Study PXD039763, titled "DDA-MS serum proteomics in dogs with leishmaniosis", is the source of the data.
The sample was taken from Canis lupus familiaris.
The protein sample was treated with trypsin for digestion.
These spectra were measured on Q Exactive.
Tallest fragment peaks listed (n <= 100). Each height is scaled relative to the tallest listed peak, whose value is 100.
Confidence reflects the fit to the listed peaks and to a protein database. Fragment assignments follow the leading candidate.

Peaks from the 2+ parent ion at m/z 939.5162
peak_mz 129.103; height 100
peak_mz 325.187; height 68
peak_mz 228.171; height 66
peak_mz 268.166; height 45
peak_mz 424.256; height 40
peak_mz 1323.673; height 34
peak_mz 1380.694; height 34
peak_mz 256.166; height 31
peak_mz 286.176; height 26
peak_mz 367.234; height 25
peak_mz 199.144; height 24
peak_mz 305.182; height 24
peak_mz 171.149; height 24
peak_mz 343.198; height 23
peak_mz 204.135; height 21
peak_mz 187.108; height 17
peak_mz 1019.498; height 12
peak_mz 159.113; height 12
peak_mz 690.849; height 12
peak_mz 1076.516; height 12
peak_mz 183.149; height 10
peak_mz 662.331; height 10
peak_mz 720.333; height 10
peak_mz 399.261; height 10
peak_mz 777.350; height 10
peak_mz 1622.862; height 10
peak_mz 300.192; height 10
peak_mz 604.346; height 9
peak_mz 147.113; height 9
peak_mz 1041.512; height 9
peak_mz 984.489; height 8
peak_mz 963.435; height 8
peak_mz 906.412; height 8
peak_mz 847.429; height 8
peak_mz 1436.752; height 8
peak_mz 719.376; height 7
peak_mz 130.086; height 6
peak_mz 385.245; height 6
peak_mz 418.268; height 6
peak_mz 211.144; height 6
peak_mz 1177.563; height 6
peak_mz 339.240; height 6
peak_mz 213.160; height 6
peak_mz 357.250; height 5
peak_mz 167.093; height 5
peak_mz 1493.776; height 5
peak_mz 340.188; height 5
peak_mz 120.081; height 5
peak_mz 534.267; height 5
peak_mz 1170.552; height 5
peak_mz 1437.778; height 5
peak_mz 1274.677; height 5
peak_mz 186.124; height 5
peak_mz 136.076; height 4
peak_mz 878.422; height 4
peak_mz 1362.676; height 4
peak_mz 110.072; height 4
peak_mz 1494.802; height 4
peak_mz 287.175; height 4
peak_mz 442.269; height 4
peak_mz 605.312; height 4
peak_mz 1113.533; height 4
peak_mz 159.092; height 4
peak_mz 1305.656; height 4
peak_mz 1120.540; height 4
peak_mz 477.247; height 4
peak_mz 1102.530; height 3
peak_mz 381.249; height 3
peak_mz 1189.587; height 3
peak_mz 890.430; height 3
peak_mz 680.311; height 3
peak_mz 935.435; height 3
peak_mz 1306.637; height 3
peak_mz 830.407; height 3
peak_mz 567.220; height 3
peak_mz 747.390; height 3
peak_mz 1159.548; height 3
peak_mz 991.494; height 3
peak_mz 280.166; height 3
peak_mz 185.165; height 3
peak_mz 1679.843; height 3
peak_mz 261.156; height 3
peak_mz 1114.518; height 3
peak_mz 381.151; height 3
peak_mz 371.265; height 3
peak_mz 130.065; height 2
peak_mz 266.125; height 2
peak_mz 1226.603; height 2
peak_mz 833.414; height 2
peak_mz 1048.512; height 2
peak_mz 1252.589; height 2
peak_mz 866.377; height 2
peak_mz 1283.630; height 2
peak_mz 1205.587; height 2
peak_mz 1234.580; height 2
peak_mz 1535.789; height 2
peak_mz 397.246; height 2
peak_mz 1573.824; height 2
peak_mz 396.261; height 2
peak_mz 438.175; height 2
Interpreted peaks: 147.11 [y1 +K], 204.14 [y2 +G], 305.18 [y3 +T], 418.27 [y4 +L], 604.35 [y5 +W], 719.38 [y6 +D], 847.43 [y7 +Q], 1041.51 [y8 +H(+57.02)], 1170.55 [y9 +E], 1283.63 [y10 +I], 1380.69 [y11 +P], 690.85 [y11^2], 1493.78 [y12 +L], 747.39 [y12^2], 199.14 [b2 +VV], 286.18 [b3 +S], 385.25 [b4 +V], 1274.68 [b11], 129.10 [y1-18], 130.09 [y1-17], 186.12 [y2-18], 187.11 [y2-17], 287.18 [y3-18], 830.41 [y7-17], 1362.68 [y11-18], 268.17 [b3-18], 367.23 [b4-18], 171.15 [a2], 357.25 [a4], 300.19 [int. SVL], 340.19 [int. PIE], 397.25 [int. SVLP], 399.26 [int. VSVL], 438.18 [int. H(+57.02)QD], 534.27 [int. PIEH(+57.02)], 567.22 [int. EH(+57.02)QD], 662.33 [int. PIEH(+57.02)Q], 777.35 [int. PIEH(+57.02)QD], 110.07 [H immonium], 159.09 [W immonium]
Assignment: VVSVLPIEH(+57.02)QDWLTGK
Match confidence: tentative
Other contenders: (+57.02)-VVSVLPIEHQDWLTGK - speculative; VVSVLPIE(+57.02)HQDWLTGK - speculative
Neutral mass: 1877.018 Da